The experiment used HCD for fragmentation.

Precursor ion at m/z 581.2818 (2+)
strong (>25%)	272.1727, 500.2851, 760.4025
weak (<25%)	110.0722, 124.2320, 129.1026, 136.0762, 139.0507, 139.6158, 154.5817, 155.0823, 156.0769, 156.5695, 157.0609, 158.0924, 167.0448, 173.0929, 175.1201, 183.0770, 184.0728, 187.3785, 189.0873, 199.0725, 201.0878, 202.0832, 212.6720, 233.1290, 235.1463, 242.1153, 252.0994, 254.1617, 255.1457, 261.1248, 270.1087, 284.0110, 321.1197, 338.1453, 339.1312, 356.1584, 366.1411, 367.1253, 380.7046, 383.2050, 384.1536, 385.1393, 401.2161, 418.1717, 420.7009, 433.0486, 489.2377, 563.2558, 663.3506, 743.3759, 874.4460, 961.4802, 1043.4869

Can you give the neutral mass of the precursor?
1160.549 Da, the result of (m/z minus 1.00728) times 2.

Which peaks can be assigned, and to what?
136.08 -> Imm-Y | 158.09 -> y1-17 | 173.09 -> a2 | 175.12 -> y1 | 183.08 -> b2-18 | 184.07 -> int. SN-18 | 201.09 -> b2 | 202.08 -> int. SN | 233.13 -> int. PY-28 | 254.16 -> y2-18 | 255.15 -> y2-17 | 261.12 -> int. PY | 270.11 -> b3-18 | 272.17 -> y2 | 380.70 -> y6^2 | 383.21 -> y3-18 | 384.15 -> b4-18 | 385.14 -> b4-17 | 401.22 -> y3 | 489.24 -> int. PYVE | 500.29 -> y4 | 663.35 -> y5 | 743.38 -> y6-17 | 760.40 -> y6 | 874.45 -> y7 | 961.48 -> y8

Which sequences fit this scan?
EASNPYVEPR [firm, 99%]

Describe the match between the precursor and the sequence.
Theoretical m/z 581.2804; mass error +2.4 ppm.

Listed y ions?
y1, y2, y3, y4, y5, y6, y7 and y8.

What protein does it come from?
Cadherin-6 (CDH6, P55285), residues 348 to 357.